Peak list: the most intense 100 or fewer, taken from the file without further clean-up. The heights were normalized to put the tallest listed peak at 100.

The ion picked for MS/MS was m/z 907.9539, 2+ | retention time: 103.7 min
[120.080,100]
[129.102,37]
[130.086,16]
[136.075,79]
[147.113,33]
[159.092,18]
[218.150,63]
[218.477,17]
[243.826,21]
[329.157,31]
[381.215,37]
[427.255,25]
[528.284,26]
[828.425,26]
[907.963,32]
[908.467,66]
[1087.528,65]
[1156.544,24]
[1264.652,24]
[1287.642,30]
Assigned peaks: none
Proposed peptide: unassigned
Measured neutral mass: 1813.893 Da

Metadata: The specimen is from Arabidopsis thaliana. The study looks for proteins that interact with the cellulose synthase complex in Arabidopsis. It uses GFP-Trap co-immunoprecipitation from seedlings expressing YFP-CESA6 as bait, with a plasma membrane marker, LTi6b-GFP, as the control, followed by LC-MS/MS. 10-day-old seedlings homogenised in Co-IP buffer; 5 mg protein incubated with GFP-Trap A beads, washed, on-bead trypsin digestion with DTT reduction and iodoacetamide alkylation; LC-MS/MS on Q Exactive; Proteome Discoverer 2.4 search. The protease here was trypsin. The peptide ions were fragmented by HCD; the mass spectrometer was Q Exactive.